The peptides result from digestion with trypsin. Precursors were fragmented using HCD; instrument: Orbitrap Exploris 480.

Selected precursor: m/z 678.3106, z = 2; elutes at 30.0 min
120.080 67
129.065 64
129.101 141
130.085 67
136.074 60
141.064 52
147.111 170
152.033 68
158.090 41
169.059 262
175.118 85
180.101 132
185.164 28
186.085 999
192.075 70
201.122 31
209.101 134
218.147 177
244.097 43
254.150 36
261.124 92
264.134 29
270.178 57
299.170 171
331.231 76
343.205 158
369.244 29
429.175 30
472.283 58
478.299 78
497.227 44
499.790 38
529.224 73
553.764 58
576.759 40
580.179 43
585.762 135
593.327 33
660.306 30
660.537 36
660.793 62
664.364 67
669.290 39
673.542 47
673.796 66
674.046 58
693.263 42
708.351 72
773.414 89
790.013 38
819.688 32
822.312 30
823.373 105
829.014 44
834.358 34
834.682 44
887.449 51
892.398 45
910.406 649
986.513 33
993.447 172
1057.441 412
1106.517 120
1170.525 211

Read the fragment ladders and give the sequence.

Precursor m/z 678.3106 at 2+ works out to 1354.607 Da neutral mass.

Series: y; read from: C-terminus; start: water plus a proton (19.018):
y1 147.111: +128.093 = K
y2 218.147: +71.036 = A
y3 331.231: +113.084 = L/I
y4 478.299: +147.068 = F
y5 593.327: +115.028 = D
y6 708.351: +115.024 = D
y7 823.373: +115.022 = D
y8 910.406: +87.033 = S
y9 1057.441: +147.035 = M(+15.99)
y10 1170.525: +113.084 = L/I
Delta (MH+ - last y): 185.09 = perhaps A + N, or G + Q (order unknown)

With a proton (1.007) as the starting point, the b ladder from the N-terminus reads:
b2 186.085: +185.078 = perhaps A + N, or G + Q (order unknown)
b3 299.170: +113.085 = L/I

Partial sequence: [gap 185.078]LM(ox)SDDDFLAK. Mass does not tell L from I, so L stands for either.

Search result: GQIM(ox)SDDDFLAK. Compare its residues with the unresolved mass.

185.078: GQ, 185.080 by calculation
Peptide mass: 1354.607 Da (calculated).

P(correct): 0.99
Peak assignments: y1 147.111, y2 218.147, y3 331.231, y4 478.299, y5 593.327, y6 708.351, y7 823.373, y8 910.406, y9 1057.441, y9(2+) 529.224, y10 1170.525, y10(2+) 585.762, b2 186.085, b3 299.170, y1-H2O 129.101, y1-NH3 130.085, y2-NH3 201.122, y8-H2O 892.398, y9-CH4SO 993.447, y9-CH4SO(2+) 497.227, y10-CH4SO(2+) 553.764, y10-H2O(2+) 576.759, b2-NH3 169.059, b4-NH3 429.175, a2 158.090, int IM(ox) 261.124, imm(F) 120.080